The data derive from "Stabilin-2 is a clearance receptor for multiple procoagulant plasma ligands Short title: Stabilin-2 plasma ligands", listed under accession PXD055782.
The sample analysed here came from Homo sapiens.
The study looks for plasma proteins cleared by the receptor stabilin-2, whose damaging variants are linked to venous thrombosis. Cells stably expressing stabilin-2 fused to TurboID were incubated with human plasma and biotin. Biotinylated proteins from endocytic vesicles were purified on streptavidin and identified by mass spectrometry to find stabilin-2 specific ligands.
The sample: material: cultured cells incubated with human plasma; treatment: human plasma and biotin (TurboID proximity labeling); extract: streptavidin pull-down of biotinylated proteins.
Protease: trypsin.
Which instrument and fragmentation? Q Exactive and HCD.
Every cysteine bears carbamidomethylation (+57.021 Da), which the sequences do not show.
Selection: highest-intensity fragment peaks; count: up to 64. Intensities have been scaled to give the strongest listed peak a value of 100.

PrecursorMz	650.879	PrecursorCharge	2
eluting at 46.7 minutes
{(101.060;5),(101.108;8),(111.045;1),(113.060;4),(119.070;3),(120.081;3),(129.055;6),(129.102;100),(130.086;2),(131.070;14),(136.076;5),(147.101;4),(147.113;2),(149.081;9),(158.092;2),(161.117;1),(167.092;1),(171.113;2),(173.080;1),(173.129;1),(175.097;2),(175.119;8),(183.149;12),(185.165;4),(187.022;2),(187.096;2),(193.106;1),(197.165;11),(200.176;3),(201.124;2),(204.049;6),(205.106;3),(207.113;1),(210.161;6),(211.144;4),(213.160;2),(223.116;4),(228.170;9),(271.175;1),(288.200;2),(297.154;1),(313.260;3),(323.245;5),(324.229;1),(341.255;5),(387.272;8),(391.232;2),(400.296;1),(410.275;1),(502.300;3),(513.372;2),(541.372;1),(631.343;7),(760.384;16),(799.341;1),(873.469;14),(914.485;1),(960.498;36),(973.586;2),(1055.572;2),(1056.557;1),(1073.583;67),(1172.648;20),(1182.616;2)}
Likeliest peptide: KVLSLEEDVLR
Confidence in the match: very strong, 99%
Modified residues: none | Formula: C57H101N15O19 | Bond coverage: 10 of 10 | Protein: Stabilin-2 (STAB2, Q8WWQ8) | Position in protein: 1190-1200 | Residues whose order the peaks leave open: none
Interpreted peaks: 175.119 is y1 | 288.200 is y2 | 387.272 is y3 | 502.300 is y4 | 631.343 is y5 | 760.384 is y6 | 873.469 is y7 | 960.498 is y8 | 1073.583 is y9 | 1172.648 is y10 | 228.170 is b2 | 341.255 is b3 | 541.372 is b5 | 914.485 is b8 | 158.092 is y1-NH3 | 271.175 is y2-NH3 | 1055.572 is y9-H2O | 1056.557 is y9-NH3 | 210.161 is b2-H2O | 211.144 is b2-NH3 | 323.245 is b3-H2O | 324.229 is b3-NH3 | 410.275 is b4-H2O | 101.108 is a1 | 200.176 is a2 | 313.260 is a3 | 173.129 is LS-CO internal | 185.165 is VL-CO internal | 201.124 is LS internal | 213.160 is VL internal